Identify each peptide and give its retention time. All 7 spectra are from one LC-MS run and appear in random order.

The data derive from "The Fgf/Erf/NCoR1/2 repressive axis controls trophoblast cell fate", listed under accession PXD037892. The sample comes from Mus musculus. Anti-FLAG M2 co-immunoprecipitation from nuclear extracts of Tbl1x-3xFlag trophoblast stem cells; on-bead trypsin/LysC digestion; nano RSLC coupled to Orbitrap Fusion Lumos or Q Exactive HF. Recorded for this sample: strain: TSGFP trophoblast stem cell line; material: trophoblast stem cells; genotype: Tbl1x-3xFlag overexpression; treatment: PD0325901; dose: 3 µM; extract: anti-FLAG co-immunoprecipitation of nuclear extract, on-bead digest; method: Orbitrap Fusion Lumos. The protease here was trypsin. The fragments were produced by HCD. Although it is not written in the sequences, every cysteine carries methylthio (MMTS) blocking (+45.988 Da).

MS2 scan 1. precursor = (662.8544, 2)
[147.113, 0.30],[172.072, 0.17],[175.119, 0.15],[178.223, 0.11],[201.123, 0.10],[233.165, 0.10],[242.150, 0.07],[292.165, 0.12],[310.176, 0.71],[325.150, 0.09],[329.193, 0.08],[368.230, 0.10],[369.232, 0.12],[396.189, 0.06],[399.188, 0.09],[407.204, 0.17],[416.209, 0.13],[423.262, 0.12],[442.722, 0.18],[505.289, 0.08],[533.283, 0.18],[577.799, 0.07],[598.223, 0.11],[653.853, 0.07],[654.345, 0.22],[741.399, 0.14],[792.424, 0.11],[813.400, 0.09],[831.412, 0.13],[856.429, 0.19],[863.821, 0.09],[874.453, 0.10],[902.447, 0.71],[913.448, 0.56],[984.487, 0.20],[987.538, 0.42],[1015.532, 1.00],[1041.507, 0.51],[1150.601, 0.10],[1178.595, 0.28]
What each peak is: y1 (147.11), y2-H2O (292.17), y2 (310.18), b7-H2O^2 (407.20), b7^2 (416.21), y3 (423.26), b8-H2O^2 (442.72), a4 (505.29), b4 (533.28), precursor-H2O^2 (653.85), precursor-NH3^2 (654.35), y7 (792.42), b7-H2O (813.40), b7 (831.41), a8 (874.45), b8 (902.45), a9 (987.54), b9 (1015.53), a10 (1150.60), b10 (1178.60)
Proposed peptide: RYNVPNSAIYK (confidence 0.99)
Likely co-fragmented peptide: GGGLGQGVQGDAGPR, charge 2, m/z 663.33; its peaks: b3 (172.07), y1 (175.12), y3 (329.19), y9 (856.43), y10 (984.49), y11 (1041.51)
Elution time: 61.5 minutes

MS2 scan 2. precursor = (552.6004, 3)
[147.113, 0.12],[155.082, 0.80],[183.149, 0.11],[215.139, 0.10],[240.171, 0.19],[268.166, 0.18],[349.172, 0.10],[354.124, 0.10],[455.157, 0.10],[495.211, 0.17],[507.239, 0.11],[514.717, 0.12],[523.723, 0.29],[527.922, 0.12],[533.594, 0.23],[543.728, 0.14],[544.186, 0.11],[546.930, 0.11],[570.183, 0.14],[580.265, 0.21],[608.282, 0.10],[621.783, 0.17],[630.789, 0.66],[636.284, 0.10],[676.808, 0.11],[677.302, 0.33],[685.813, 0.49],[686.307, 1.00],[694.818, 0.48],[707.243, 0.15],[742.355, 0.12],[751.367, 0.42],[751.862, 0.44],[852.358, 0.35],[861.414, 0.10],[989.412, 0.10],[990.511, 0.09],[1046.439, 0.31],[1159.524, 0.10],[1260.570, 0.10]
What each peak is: y1 (147.11), b2 (155.08), int(TL) (215.14), a3 (240.17), b3 (268.17), y3 (349.17), y9^2 (495.21), y5 (507.24), y10-H2O^2 (514.72), y10^2 (523.72), y15^3 (533.59), precursor-NH3^3 (546.93), y11^2 (580.27), y12-H2O^2 (621.78), y12^2 (630.79), y6 (636.28), y13-H2O^2 (685.81), y13-NH3^2 (686.31), y13^2 (694.82), y14-H2O^2 (742.36), y14^2 (751.37), y8 (852.36), y9 (989.41), y10 (1046.44), y11 (1159.52), y12 (1260.57)
Proposed peptide: GPIQTLGHTDESASDK (confidence 0.99)
Elution time: 53.9 minutes

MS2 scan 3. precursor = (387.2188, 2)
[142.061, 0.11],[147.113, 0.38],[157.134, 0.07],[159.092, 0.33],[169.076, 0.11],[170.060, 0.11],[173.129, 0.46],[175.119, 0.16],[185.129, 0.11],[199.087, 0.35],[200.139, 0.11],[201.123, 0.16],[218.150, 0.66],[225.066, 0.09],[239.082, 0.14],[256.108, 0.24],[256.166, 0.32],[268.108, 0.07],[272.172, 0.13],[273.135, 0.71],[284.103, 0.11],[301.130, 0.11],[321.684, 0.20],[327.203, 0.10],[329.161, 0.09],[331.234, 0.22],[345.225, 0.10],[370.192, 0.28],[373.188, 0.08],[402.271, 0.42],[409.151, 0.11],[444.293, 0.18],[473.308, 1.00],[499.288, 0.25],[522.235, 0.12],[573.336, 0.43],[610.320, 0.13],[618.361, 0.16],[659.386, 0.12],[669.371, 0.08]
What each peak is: y1 (147.11), int(AI-CO) (157.13), imm W (159.09), int(AI) (185.13), y2-H2O (200.14), y2-NH3 (201.12), y2 (218.15), int(AAI) (256.17), a2 (273.14), b2-NH3 (284.10), b2 (301.13), y6-NH3^2 (321.68), int(AAIA) (327.20), int(WAA) (329.16), y3 (331.23), y4 (402.27), y5 (473.31), y6 (659.39)
Proposed peptide: NWAAIAK (confidence 0.99)
Elution time: 66.0 minutes

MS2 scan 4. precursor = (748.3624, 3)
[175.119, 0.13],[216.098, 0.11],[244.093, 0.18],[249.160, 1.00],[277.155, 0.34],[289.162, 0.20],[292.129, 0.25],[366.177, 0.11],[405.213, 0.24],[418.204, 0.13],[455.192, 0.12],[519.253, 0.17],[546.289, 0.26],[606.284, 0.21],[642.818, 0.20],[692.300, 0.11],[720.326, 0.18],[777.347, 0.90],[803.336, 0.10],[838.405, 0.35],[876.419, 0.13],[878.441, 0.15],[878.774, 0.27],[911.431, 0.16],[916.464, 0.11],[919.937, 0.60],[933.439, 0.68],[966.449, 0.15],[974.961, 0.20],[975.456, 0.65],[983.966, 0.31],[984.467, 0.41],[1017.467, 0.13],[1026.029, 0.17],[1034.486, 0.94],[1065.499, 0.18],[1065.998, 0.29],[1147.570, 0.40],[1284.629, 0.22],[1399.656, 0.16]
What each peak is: y1 (175.12), int(EGG) (244.09), a2 (249.16), b2 (277.16), y3 (289.16), int(YQ) (292.13), int(LDH) (366.18), b3 (405.21), y4 (418.20), int(YQY) (455.19), y5 (519.25), y6 (606.28), y13^2 (642.82), y7 (720.33), y8 (777.35), y16^2 (838.41), y9 (876.42), y17-NH3^2 (911.43), y17^2 (919.94), y10 (933.44), y18-H2O^2 (974.96), y18-NH3^2 (975.46), y18^2 (983.97), y18^2 M+1 (984.47), y11-NH3 (1017.47), y11 (1034.49), y19^2 (1065.50), y19^2 M+1 (1066.00), y12 (1147.57), y13 (1284.63), y14 (1399.66)
Proposed peptide: LYQYYLDHLTGVGNSTEGGR (confidence 0.99)
Elution time: 121.4 minutes

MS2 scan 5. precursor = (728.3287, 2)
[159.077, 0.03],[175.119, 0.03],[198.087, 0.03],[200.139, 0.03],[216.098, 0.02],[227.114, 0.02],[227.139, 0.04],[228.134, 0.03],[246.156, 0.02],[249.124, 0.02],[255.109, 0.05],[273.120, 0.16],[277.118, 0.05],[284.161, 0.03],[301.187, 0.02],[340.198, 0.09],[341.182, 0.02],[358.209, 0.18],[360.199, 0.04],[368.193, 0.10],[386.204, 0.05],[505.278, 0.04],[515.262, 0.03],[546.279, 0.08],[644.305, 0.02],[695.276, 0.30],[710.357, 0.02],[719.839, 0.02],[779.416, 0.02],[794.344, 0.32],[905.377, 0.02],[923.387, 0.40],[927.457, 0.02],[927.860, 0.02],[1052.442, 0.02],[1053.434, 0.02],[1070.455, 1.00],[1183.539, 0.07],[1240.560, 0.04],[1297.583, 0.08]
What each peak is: b2 (159.08), y1 (175.12), b3-H2O (198.09), b3 (216.10), int(GGI) (228.13), y2 (246.16), int(FE-CO) (249.12), b4-H2O (255.11), b4 (273.12), int(FE) (277.12), a5 (358.21), y3 (360.20), b5-H2O (368.19), b5 (386.20), b6-H2O (515.26), y4 (546.28), b7-H2O (644.31), y5 (695.28), y6 (794.34), y7-H2O (905.38), y7 (923.39), y8-H2O (1052.44), y8-NH3 (1053.43), y8 (1070.46), y9 (1183.54), y10 (1240.56), y11 (1297.58)
Proposed peptide: GTGGIFEVCWNAR (confidence 0.99)
Elution time: 164.7 minutes

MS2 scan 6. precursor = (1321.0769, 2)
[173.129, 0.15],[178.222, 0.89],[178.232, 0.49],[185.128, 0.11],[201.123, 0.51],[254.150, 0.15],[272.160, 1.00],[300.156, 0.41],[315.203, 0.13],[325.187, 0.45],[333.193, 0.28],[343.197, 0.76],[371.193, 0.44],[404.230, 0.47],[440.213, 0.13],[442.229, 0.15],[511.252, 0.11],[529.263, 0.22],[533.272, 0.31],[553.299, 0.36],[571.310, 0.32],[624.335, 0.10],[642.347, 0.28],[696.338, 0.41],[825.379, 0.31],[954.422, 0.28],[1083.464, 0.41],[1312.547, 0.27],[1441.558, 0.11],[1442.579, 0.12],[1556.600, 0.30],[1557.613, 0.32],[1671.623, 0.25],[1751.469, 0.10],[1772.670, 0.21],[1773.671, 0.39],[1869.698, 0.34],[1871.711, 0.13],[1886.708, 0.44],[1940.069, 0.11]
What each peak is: a2 (173.13), int(LA) (185.13), b2 (201.12), b3-H2O (254.15), b3 (272.16), int(ALD) (300.16), a4 (315.20), b4-H2O (325.19), y2 (333.19), b4 (343.20), int(AALD) (371.19), y3 (404.23), y4 (533.27), b6-H2O (553.30), b6 (571.31), b7-H2O (624.34), b7 (642.35), y5 (696.34), y6 (825.38), y7 (954.42), y8 (1083.46), y10 (1312.55), y12 (1556.60), y12 M+1 (1557.61), y13 (1671.62), y14 (1772.67), y14 M+1 (1773.67), y15-NH3 (1869.70), y15 (1886.71)
Proposed peptide: SLAALDALNTDDENDEEEYEAWK (confidence 0.99)
Elution time: 154.9 minutes

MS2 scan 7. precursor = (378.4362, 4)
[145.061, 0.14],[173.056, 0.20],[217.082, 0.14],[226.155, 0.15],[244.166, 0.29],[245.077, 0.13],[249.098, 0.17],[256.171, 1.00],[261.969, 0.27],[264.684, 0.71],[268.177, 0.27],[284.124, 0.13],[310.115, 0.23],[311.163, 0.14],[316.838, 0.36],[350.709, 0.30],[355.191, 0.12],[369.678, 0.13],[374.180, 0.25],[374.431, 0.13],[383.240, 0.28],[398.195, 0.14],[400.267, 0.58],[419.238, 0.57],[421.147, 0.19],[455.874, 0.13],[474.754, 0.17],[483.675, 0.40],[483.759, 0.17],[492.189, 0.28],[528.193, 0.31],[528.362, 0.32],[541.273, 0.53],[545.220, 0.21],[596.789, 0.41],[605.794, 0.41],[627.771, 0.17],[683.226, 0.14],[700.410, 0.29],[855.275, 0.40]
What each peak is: int(GD-CO) (145.06), int(GD) (173.06), int(DE-CO) (217.08), y2-H2O (226.16), y2 (244.17), int(DE) (245.08), y4-NH3^2 (256.17), y4^2 (264.68), b3-NH3 (284.12), int(HGD) (310.12), y6^2 (350.71), precursor-NH3^4 (374.18), precursor-NH3^4 M+1 (374.43), y3-NH3 (383.24), y3 (400.27), y7^2 (419.24), y8-H2O^2 (474.75), b9-NH3^2 (483.68), y8^2 (483.76), b9^2 (492.19), b5-NH3 (528.19), y4 (528.36), y9^2 (541.27), b5 (545.22), y10-H2O^2 (596.79), y10^2 (605.79), y6 (700.41)
Proposed peptide: KGDEDEHGDKRPK (confidence 0.99)
Elution time: 4.8 minutes